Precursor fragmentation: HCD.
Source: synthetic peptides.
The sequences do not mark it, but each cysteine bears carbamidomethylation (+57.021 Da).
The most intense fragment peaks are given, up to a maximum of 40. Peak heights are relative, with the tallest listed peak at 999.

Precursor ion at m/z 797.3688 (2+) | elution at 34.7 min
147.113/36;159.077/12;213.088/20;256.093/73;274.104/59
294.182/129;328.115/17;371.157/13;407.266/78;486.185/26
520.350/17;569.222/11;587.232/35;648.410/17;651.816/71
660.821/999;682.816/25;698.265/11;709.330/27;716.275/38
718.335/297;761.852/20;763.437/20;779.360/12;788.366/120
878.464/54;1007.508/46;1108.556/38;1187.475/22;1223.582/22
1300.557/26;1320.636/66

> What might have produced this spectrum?
ASDPDTEDDQIIFK (confidence 0.99)

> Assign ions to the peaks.
y1 147.113, y2 294.182, y3 407.266, y4 520.350, y5 648.410, y6 763.437, y7 878.464, y8 1007.508, y9 1108.556, y10 1223.582, y11 1320.636, y11++ 660.821, y12++ 718.335, y13++ 761.852, b2 159.077, b3 274.104, b4 371.157, b5 486.185, b6 587.232, b7 716.275, b11 1187.475, b12 1300.557, y11-H2O++ 651.816, y12-H2O++ 709.330, b3-H2O 256.093, b6-H2O 569.222, b7-H2O 698.265, precursor-H2O++ 788.366, int. DP 213.088, int. DPD 328.115

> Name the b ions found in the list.
b2, b3, b4, b5, b6, b7, b11 and b12.

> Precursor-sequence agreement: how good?
The error is +1.5 ppm, given a calculated m/z of 797.3676.